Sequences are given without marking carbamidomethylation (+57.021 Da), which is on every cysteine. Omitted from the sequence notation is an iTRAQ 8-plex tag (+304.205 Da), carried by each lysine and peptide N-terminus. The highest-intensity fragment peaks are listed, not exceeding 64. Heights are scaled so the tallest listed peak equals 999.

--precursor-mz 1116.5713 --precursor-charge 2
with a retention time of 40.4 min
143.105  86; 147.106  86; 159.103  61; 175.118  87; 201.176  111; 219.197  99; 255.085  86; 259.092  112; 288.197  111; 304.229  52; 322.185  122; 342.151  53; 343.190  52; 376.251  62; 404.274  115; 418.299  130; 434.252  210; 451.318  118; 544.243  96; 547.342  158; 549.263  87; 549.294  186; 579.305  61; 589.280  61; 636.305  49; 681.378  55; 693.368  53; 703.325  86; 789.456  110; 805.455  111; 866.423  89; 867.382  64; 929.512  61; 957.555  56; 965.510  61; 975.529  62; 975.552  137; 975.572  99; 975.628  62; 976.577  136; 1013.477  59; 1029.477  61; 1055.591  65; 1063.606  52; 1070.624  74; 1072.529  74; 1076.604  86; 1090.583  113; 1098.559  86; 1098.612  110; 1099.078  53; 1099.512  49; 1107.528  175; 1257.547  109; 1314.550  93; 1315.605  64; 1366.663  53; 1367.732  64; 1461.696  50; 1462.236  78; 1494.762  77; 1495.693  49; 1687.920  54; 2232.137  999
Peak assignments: 175.12 is y1, 322.19 is y2, 434.25 is b1, 636.31 is b3, 805.46 is y6, 957.56 is y8-H2O, 975.55 is y8, 1013.48 is b6, 1090.58 is y9, 1107.53 is precursor-H2O 2+, 1257.55 is b8, 1314.55 is b9
Ranking: {"EDSTEFEDGIIIQEFR": "confident"}
Calculated mass: 2231.0901 Da; Explained intensity: 21%; Order taken from the database: D2-S3, T4-F6, I11-E14

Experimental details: The sample was prepared from Arachis hypogaea. The sample: run type: fraction series; material: shell; extract: high-pH reversed-phase peptide fraction; itraq channels: mixed treatment conditions. The digestion used trypsin. Instrument of acquisition: TripleTOF 5600.